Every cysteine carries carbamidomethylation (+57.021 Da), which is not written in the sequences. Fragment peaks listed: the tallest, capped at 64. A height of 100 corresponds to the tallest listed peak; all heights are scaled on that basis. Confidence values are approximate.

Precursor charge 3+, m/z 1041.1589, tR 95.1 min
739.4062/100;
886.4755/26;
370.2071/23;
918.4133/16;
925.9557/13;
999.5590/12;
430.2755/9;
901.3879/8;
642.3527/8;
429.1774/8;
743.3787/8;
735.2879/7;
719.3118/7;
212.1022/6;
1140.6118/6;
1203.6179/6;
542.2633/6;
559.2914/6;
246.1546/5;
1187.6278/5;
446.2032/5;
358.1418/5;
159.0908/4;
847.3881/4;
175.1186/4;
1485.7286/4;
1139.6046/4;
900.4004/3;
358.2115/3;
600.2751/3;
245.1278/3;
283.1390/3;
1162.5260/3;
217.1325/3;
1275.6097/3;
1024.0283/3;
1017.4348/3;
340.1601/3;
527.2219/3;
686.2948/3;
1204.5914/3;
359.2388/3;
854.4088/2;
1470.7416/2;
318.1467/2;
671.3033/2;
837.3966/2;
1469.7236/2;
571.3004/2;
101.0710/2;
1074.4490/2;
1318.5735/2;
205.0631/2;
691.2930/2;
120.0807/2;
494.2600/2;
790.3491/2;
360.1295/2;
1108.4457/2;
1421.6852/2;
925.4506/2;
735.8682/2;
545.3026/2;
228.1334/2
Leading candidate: QVM[Oxidation]ALCQAPFLMDDPNAGM[Oxidation]LFPPDAIAR, 98%
PTMs: oxidation on M3 and oxidation on M19
Molecular formula: C136H213N35O41S4
Theoretical neutral mass: 3120.4541 Da
Mass error: +0.2 ppm
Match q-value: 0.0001
From protein: Aminotransferase class I/classII large domain-containing protein (AXG93_4689s1670, A0A176WKI5)
Organism: Marchantia polymorpha
Residues the ladder does not order: Q1-V2, M3-A4, P9-F10, M12-D14, P15-A17, G18-M19
Explained peaks: y7 = 739.4062, y8 = 886.4755, y7^2 = 370.2071, b8 = 918.4133, y9 = 999.5590, y4 = 430.2755, b8-NH3 = 901.3879, y6 = 642.3527, b4-NH3 = 429.1774, y14^2 = 743.3787, b6 = 719.3118, int PN = 212.1022, y11 = 1203.6179, b5-NH3 = 542.2633, b5 = 559.2914, y2 = 246.1546, b4 = 446.2032, b3-NH3 = 358.1418, b7 = 847.3881, y1 = 175.1186, y14 = 1485.7286, b8-H2O = 900.4004, int PFL = 358.2115, int PNAGM[Oxidation]L = 600.2751, int PF = 245.1278, int PNA = 283.1390, b10 = 1162.5260, int PF-CO = 217.1325, b11 = 1275.6097, int PNAG = 340.1601, y3 = 359.2388, int VM[Oxidation]A = 318.1467, a1 = 101.0710, int GM[Oxidation] = 205.0631, imm F = 120.0807, int PPDAI = 494.2600, int CQA = 360.1295, y5 = 545.3026, b2 = 228.1334

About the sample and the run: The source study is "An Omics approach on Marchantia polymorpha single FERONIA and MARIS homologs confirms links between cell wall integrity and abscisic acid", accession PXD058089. Species: Marchantia polymorpha. The sample: run type: fraction series; material: thallus with rhizoids; pooled conditions: Tak-1, Tak-2, Mpfer-1, Mpmri-1; extract: strong cation exchange fractionation; fraction: SCX fraction 6. The protease here was trypsin. Acquired on Q Exactive Plus with HCD.